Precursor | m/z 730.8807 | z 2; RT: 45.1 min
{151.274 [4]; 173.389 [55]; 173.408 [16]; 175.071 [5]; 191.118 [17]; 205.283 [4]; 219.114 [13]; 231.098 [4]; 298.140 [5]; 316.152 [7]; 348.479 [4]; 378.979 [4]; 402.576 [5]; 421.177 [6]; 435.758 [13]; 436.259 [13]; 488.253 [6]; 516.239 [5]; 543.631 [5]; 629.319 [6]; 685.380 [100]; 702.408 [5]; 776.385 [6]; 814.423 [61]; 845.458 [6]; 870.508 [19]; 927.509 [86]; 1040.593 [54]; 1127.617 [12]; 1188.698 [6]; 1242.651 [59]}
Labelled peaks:
685.380,y5
814.423,y6 +E
927.509,y7 +L
1040.593,y8 +I
1127.617,y9 +S
1242.651,y10 +N[+0.9840]
219.114,b2 +FA
421.177,b4 +N[+0.9840]S
776.385,b7 +ILE
191.118,a2
298.140,int. N[+0.9840]SI-H2O
316.152,int. N[+0.9840]SI
Top candidate: FAN[+0.9840]SILEPLWNR
P(correct): 70%
Alternative assignments: FAN[+0.9840]SLLEPLWNR (25%)

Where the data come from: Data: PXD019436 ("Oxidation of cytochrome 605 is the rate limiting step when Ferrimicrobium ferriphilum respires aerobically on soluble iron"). Biological source: Ferrimicrobium acidiphilum DSM 19497. Sample conditions: run type: fraction series; strain: DSM 19497; material: cells; fraction: basic reverse phase fraction 02. Proteins were proteolysed with trypsin. Tandem mass spectra were obtained on Orbitrap Fusion by means of HCD fragmentation.